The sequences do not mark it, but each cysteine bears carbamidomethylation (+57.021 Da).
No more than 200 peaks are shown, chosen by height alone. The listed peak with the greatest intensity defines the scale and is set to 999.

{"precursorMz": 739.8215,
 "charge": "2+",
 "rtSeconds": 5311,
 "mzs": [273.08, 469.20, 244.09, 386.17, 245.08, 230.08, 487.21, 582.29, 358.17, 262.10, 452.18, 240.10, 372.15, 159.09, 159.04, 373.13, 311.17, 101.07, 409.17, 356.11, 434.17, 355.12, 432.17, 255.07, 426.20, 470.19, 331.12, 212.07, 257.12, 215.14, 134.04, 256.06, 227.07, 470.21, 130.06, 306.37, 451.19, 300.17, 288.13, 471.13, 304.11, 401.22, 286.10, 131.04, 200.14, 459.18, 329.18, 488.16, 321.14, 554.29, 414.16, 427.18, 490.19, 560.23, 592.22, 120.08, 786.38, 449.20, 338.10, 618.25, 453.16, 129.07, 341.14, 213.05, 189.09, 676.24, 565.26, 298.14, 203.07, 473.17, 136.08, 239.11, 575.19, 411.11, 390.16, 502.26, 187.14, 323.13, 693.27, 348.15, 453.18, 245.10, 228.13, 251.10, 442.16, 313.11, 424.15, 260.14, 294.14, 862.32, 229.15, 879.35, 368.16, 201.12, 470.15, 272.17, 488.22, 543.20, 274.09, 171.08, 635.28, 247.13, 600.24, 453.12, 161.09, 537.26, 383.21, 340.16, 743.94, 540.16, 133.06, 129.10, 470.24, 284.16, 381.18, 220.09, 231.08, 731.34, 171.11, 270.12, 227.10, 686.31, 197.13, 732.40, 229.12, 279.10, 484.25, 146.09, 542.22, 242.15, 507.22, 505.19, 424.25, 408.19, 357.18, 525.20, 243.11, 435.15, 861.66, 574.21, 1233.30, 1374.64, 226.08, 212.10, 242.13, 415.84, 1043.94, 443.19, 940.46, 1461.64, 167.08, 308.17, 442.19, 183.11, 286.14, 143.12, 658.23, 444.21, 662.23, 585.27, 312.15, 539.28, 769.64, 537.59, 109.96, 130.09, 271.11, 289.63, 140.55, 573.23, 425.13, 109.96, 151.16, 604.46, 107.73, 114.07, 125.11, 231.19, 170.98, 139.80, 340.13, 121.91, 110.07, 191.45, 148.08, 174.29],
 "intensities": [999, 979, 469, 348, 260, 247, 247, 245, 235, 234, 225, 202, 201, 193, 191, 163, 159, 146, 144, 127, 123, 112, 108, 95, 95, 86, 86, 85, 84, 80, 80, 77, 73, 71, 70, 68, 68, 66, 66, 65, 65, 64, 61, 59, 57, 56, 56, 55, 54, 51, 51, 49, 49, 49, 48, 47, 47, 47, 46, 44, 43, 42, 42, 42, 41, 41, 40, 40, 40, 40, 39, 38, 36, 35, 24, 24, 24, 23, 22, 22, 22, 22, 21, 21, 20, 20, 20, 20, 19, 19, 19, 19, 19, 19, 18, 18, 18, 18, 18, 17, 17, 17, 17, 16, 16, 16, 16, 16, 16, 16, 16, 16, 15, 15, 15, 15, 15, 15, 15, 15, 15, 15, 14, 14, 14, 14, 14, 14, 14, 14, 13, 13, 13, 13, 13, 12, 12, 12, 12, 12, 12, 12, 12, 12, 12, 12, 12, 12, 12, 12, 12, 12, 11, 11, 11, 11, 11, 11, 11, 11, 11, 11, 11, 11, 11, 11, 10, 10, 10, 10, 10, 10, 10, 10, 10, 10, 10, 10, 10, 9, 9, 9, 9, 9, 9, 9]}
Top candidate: (carb)-DNLTLWTSDQQD, 99%
Modified residues: carbamylation on the N-terminus; Precursor error: -2.5 ppm; Matched intensity: 66%; Bond coverage: 11 of 11; Precursor neutral mass: 1477.628 Da; Stretches of unproven order: none
Peak annotations: 101.07 -> Q immonium | 131.04 -> a1 | 134.04 -> y1 | 159.04 -> b1 | 159.09 -> W immonium | 161.09 -> int. TS-CO | 171.08 -> int. TS-H2O | 187.14 -> int. LT-CO | 189.09 -> int. TS | 197.13 -> int. LT-H2O | 200.14 -> int. NL-CO | 203.07 -> int. SD | 215.14 -> int. LT | 228.13 -> int. NL | 244.09 -> y2-H2O | 245.08 -> y2-NH3 | 245.10 -> y2-H2O 13C | 255.07 -> b2-H2O | 256.06 -> b2-NH3 | 257.12 -> int. QQ | 260.14 -> int. WT-CO | 262.10 -> y2 | 270.12 -> int. WT-H2O | 272.17 -> int. LW-CO | 273.08 -> b2 | 274.09 -> b2 13C | 286.10 -> int. TSD-H2O | 288.13 -> int. WT | 300.17 -> int. LW | 304.11 -> int. TSD | 311.17 -> int. NLT-H2O | 313.11 -> int. SDQ-H2O | 329.18 -> int. NLT | 331.12 -> int. SDQ | 358.17 -> a3 | 368.16 -> b3-H2O | 372.15 -> y3-H2O | 373.13 -> y3-NH3 | 383.21 -> int. TLW-H2O | 386.17 -> b3 | 390.16 -> y3 | 401.22 -> int. TLW | 432.17 -> int. TSDQ | 459.18 -> int. SDQQ | 469.20 -> b4-H2O | 470.19 -> b4-NH3 | 470.21 -> b4-H2O 13C | 487.21 -> b4 | 488.16 -> y4-NH3 | 488.22 -> b4 13C | 490.19 -> int. WTSD | 502.26 -> int. TLWT | 505.19 -> y4 | 574.21 -> y5-H2O | 575.19 -> y5-NH3 | 582.29 -> b5-H2O | 592.22 -> y5 | 676.24 -> y6-NH3 | 693.27 -> y6 | 786.38 -> b6 | 862.32 -> y7-NH3 | 879.35 -> y7

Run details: Taxonomy: Homo sapiens. The experiment used HCD for fragmentation.